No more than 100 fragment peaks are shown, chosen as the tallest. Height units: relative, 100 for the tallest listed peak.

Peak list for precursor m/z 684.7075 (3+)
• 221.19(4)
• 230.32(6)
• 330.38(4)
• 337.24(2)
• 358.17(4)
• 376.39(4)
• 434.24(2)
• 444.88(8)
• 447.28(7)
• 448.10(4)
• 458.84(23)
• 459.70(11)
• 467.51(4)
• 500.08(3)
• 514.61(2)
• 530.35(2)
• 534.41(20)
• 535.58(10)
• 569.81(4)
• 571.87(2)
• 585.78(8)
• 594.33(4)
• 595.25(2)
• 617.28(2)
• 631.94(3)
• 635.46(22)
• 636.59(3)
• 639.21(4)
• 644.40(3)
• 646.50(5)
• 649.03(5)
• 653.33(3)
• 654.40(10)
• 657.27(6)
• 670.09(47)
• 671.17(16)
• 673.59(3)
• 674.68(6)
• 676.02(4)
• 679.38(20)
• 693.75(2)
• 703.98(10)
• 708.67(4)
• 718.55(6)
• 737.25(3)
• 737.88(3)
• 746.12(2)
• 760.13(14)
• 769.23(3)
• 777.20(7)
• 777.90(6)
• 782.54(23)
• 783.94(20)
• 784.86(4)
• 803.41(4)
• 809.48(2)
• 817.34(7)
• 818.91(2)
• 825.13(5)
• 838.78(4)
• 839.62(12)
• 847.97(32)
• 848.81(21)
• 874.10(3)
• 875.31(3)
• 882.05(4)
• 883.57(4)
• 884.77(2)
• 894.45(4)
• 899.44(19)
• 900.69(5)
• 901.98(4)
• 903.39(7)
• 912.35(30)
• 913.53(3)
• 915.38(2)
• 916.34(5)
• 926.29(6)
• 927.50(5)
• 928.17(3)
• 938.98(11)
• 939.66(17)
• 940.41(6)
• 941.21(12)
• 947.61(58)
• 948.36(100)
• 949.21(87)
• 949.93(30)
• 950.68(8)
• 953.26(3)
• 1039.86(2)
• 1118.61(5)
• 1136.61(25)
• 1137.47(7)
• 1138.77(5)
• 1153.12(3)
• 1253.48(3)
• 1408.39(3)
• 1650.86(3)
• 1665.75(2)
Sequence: (tmt)-QQC(cam)GGRPGVTFTSAK(tmt)
Est. probability: 0.99
Formula: C82[13C]8H148N24[15N]2O26S; Explained intensity: 25%; Bonds covered: 10 of 14; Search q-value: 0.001; Protein: (E3-independent) E2 ubiquitin-conjugating enzyme UBE2O (Ube2o, Q6ZPJ3); Residues: 908-922; Protein's organism: Mus musculus; Precursor neutral mass: 2051.101 Da
Ion assignments: {"y1": 376.39, "y2": 447.28, "y3": 534.41, "y4": 635.46, "y5": 782.54, "y6": 883.57, "y9": 1136.61, "y12++": 703.98, "y13++": 783.94, "y14++": 847.97, "b3": 646.50, "b6++": 458.84, "b12++": 760.13, "b13++": 803.41, "b6-NH3": 899.44, "a1": 330.38, "y4 iso1": 636.59, "y6 iso1": 884.77, "y9 iso1": 1137.47}

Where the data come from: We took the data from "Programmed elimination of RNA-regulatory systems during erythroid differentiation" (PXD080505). Organisms in this study: Homo sapiens and Mus musculus. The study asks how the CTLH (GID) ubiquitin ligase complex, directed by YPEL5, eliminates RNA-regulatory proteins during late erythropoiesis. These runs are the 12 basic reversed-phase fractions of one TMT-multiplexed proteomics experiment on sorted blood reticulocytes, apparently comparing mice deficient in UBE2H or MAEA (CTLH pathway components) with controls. Cleavage enzyme: trypsin. Fragmented by CID. The fragment scans are low resolution (about ±0.5 m/z).